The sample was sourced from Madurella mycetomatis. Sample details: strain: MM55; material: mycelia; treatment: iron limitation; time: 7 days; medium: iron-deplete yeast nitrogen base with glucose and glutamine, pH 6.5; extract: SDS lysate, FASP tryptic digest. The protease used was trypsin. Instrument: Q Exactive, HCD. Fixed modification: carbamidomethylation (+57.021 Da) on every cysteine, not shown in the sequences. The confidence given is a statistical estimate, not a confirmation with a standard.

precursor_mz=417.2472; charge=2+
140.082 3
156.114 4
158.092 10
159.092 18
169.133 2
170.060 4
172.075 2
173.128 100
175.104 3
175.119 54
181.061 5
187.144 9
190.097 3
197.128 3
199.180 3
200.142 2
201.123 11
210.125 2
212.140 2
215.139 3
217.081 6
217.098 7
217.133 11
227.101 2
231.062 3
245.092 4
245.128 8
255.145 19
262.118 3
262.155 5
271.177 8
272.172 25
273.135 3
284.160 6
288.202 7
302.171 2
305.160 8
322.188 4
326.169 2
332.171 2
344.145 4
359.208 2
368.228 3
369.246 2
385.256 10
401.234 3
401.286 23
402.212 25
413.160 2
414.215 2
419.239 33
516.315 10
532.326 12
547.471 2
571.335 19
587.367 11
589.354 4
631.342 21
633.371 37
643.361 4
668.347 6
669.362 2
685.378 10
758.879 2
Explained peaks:
  158.092 y1-NH3
  173.128 a2
  175.119 y1
  187.144 internal-LT-CO
  197.128 internal-LT-H2O
  201.123 b2
  215.139 internal-LT
  217.133 internal-PF-CO
  245.128 internal-PF
  284.160 b3-H2O
  302.171 b3
  305.160 y2-NH3
  322.188 y2
  402.212 y3-NH3
  419.239 y3
  532.326 y4
  633.371 y5
Candidates, best first:
1. SLTLPFR (98%)
Modified residues: none; Elemental formula: C39H64N10O10; Calculated monoisotopic mass: 832.4807 Da; Intensity explained: 54%